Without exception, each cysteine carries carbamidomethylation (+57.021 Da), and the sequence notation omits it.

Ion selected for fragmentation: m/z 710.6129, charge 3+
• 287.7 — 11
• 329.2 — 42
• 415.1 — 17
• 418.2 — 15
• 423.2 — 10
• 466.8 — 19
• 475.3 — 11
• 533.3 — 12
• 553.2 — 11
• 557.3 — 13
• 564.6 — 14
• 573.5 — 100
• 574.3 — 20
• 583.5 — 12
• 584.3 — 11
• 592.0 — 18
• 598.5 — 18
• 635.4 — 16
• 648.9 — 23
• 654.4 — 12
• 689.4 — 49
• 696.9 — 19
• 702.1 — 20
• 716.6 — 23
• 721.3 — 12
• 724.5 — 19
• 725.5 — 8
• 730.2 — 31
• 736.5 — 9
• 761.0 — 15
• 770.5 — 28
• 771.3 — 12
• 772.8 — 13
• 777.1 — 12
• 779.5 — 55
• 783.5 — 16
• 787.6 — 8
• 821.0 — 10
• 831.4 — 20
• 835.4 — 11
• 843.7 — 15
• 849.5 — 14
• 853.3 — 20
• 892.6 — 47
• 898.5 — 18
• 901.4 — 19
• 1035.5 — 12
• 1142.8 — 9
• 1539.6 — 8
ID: GGGSRPATVDS(+79.97)DDDM(+15.99)PM(+15.99)PGR, 95%; or GGGSRPAT(+79.97)VDSDDDM(+15.99)PM(+15.99)PGR, 5%
PTMs: phosphorylation on S11, oxidation on M15 and oxidation on M17; Monoisotopic mass: 2128.8191 Da; Precursor error: -1.0 ppm; Observed mass: 2128.817 Da; Order taken from the database: G1-R5, P6-V9, S11-D13, D14-M15, P16-M17, P18-R20
Peak annotations, taking the likeliest candidate:
m/z 329.2: y(3)
m/z 573.5: y(5)
m/z 835.4: y(7)
m/z 418.2: y(7)++
m/z 415.1: b(5)
m/z 783.5: b(9)
m/z 898.5: b(10)
m/z 779.5: b(15)++
m/z 901.4: b(17)++
m/z 761.0: y(14)-H3PO4++
m/z 849.5: y(15)-H2O++
m/z 696.9: b(14)-H2O++
m/z 1539.6: b(15)-H2O
m/z 730.2: b(15)-H3PO4++
m/z 770.5: b(15)-H2O++
m/z 892.6: b(17)-H2O++
m/z 533.3: b(11)++ or y(9)++
m/z 574.3: y(5) isotope

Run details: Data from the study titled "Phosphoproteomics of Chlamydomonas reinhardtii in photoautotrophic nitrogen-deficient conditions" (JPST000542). The sample: organism: Chlamydomonas reinhardtii; material: cells; genotype: wild type; medium: photoautotrophic, nitrogen-deficient, air with 5% CO2. Protease for the digest: trypsin. Mass spectrometer: LTQ Orbitrap. MS2 resolution: low (0.5 m/z tolerance).